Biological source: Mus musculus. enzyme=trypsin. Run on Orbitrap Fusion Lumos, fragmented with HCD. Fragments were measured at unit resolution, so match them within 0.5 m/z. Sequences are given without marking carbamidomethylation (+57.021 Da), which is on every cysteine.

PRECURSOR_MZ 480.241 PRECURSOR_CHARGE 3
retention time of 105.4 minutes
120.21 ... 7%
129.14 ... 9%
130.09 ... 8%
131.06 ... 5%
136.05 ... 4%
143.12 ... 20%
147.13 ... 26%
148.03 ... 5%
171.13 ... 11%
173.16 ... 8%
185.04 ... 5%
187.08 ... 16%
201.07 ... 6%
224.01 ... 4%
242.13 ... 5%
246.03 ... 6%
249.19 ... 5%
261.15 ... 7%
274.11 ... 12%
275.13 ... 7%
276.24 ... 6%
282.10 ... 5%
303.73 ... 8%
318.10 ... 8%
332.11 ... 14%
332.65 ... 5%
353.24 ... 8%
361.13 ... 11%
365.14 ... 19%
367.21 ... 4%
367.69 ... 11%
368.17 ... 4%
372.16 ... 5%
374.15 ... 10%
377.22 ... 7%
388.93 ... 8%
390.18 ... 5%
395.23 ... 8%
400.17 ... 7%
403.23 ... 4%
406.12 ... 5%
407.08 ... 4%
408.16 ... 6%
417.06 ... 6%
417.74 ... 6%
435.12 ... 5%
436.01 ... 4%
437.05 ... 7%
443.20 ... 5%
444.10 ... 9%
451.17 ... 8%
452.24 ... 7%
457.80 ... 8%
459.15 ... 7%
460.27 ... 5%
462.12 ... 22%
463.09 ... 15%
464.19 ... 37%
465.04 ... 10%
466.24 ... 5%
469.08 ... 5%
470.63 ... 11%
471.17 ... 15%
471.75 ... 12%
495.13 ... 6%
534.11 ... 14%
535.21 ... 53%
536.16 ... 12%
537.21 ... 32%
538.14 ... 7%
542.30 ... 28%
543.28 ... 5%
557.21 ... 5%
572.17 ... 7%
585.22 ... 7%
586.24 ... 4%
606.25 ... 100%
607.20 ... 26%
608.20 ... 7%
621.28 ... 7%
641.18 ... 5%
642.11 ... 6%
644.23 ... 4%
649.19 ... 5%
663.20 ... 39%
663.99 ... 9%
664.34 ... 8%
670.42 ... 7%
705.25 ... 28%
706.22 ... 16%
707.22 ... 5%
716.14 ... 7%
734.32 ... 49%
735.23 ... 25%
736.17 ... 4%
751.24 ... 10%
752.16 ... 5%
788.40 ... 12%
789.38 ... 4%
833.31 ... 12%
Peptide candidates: {"M(ox)LLCEAVAAVM(ox)AK": 0.99}
Modifications: oxidation on M1 and oxidation on M11
Formula: C60H107N15O19S3
Share of listed intensity explained: 45%
Cleavages seen: 10 of 12
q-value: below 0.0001
Source protein: Arginine--tRNA ligase, cytoplasmic (Rars1, Q9D0I9)
Location: 635-647
Fragment assignments:
147.13,y1
201.07,y2-NH3
261.15,b2
303.73,y6++
365.14,y3
367.69,b6++
374.15,b3
388.93,y8++
464.19,y4
465.04,y4 isotope
534.11,b4
535.21,y5
536.16,y5 isotope
606.25,y6
607.20,y6 isotope
663.20,b5
705.25,y7
706.22,y7 isotope
734.32,b6
735.23,b6 isotope
833.31,b7